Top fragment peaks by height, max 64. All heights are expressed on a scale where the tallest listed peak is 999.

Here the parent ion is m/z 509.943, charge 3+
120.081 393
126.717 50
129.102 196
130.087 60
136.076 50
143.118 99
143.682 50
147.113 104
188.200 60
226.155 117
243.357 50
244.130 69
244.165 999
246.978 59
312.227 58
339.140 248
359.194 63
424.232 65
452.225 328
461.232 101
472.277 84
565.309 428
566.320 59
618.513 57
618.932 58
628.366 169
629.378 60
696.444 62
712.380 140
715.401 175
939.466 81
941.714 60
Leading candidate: [+57.0215]-SGHILFTSGVIDPK
Assignment confidence: 55%
Also possible: SGH[+57.0215]ILFTSGVIDPK 15%; other 30%
Too few site-determining ions to place the modification firmly.
Measured neutral mass: 1526.807 Da
Labelled peaks under the best match:
120.081 393 immonium F
126.717 50 none
129.102 196 y1-H2O
130.087 60 y1-NH3
136.076 50 none
143.118 99 none
143.682 50 none
147.113 104 y1
188.200 60 none
226.155 117 y2-H2O
243.357 50 none
244.130 69 SGV internal
244.165 999 y2
246.978 59 none
312.227 58 none
339.140 248 b3
359.194 63 y3
424.232 65 a4
452.225 328 b4
461.232 101 none
472.277 84 y4
565.309 428 b5
566.320 59 none
618.513 57 none
618.932 58 none
628.366 169 y6
629.378 60 none
696.444 62 none
712.380 140 b6
715.401 175 y7
939.466 81 b9-H2O
941.714 60 none

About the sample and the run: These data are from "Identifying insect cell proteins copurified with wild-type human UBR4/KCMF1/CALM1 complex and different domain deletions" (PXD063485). The origin of the sample is Trichoplusia ni. Recorded for this sample: strain: High Five cells; material: purified recombinant human UBR4/KCMF1/CALM1 complex with copurified insect proteins; extract: HisTrap affinity and size-exclusion purification. Digested with trypsin. MS2 spectra: HCD, acquired on Orbitrap Exploris 480.